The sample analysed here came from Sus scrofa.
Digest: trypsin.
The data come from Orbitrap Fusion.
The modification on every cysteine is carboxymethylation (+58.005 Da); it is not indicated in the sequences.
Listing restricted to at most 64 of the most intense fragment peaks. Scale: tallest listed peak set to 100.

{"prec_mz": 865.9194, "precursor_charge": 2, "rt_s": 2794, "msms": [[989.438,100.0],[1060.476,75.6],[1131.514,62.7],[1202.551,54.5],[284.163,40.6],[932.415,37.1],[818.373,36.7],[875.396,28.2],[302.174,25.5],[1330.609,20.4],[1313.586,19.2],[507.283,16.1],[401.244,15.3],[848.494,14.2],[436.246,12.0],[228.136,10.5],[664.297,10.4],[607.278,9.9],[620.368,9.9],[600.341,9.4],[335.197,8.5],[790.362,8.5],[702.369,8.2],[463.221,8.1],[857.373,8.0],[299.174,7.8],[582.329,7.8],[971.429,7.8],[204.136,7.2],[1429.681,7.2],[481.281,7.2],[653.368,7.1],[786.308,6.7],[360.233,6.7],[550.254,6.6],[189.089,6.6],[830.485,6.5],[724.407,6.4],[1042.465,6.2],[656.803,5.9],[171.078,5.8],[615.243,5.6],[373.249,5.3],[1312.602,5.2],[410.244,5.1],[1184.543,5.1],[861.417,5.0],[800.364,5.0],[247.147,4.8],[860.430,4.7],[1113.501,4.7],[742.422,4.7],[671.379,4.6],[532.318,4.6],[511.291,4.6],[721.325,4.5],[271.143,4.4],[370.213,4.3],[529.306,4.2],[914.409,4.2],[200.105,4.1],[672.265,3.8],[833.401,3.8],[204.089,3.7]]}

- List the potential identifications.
  TSIVQAAAGGGPGGGSGSN(deam)GK
Assignment confidence: 90%

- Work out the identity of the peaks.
  171.078  b2-H2O
189.089  b2
200.105  internal QA
204.136  y2
228.136  internal VQ
271.143  internal QAA
284.163  b3-H2O
299.174  internal VQA
302.174  b3
370.213  internal VQAA
373.249  a4
401.244  b4
463.221  y5
511.291  b5-H2O
529.306  b5
550.254  y6
582.329  b6-H2O
600.341  b6
607.278  y7
653.368  b7-H2O
656.803  y17-H2O^2
664.297  y8
671.379  b7
721.325  y9
724.407  b8-H2O
742.422  b8
800.364  y10-H2O
818.373  y10
875.396  y11
914.409  y12-H2O
932.415  y12
971.429  y13-H2O
989.438  y13
1042.465  y14-H2O
1060.476  y14
1113.501  y15-H2O
1131.514  y15
1184.543  y16-H2O
1202.551  y16
1312.602  y17-H2O
1313.586  y17-NH3
1330.609  y17
1429.681  y18

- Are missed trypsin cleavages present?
  No site was missed.

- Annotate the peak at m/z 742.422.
  The peak at m/z 742.422 belongs to b8, i.e. the first 8 residues (TSIVQAAA), charge 1+.